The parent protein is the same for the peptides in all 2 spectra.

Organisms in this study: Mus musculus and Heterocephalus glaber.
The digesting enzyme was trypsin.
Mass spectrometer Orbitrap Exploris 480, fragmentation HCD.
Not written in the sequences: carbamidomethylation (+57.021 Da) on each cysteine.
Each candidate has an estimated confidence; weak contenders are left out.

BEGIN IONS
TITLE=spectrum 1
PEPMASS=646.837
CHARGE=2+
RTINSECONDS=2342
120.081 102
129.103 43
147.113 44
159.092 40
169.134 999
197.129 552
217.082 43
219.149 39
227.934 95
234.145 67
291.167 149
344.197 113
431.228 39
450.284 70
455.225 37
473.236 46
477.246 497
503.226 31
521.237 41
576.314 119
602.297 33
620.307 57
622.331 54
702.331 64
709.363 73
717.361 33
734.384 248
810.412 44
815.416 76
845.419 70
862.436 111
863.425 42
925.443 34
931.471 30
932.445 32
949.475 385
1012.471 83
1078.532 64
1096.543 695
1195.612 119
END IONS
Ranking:
#1 PVFSQSAVWGSK, 99%
Assigned peaks: 147.113 = y1 | 234.145 = y2 | 291.167 = y3 | 477.246 = y4 | 576.314 = y5 | 734.384 = y7 | 862.436 = y8 | 949.475 = y9 | 1096.543 = y10 | 1195.612 = y11 | 197.129 = b2 | 344.197 = b3 | 431.228 = b4 | 717.361 = b7 | 129.103 = y1-H2O | 845.419 = y8-NH3 | 931.471 = y9-H2O | 932.445 = y9-NH3 | 1078.532 = y10-H2O | 169.134 = a2 | 120.081 = imm F | 159.092 = imm W

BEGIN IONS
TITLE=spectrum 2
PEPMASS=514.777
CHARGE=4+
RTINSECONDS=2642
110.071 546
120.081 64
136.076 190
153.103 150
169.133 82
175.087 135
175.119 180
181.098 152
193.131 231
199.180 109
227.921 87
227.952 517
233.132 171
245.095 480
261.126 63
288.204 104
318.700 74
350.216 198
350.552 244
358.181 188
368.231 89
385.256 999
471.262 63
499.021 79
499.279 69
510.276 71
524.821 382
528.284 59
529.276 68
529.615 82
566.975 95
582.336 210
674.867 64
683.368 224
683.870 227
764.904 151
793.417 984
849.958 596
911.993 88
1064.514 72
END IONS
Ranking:
#1 PM[Oxidation]ILGYW[Oxidation]DLRGISHPIR, 85%
Assigned peaks: 175.119 = y1 | 288.204 = y2 | 385.256 = y3 | 193.131 = y3(2+) | 524.821 = y9(2+) | 350.216 = y9(3+) | 582.336 = y10(2+) | 683.368 = y11(2+) | 764.904 = y12(2+) | 510.276 = y12(3+) | 793.417 = y13(2+) | 529.276 = y13(3+) | 849.958 = y14(2+) | 566.975 = y14(3+) | 245.095 = b2 | 358.181 = b3 | 471.262 = b4 | 528.284 = b5 | 368.231 = y3-NH3 | 674.867 = y11-NH3(2+) | 181.098 = b2-CH4SO | 233.132 = int(M[Oxidation]I-CO) | 261.126 = int(M[Oxidation]I) | 110.071 = imm H | 136.076 = imm Y | 350.552 = y9(3+) iso1 | 529.615 = y13(3+) iso1 | 683.870 = y11(2+) iso1

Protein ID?
Glutathione S-transferase (LOC101705794, A0AAX6PK27, Heterocephalus glaber).

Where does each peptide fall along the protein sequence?
PMILGYWDLRGISHPIR (2-18), PVFSQSAVWGSK (209-220).

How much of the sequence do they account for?
29 of 220 residues covered (13%).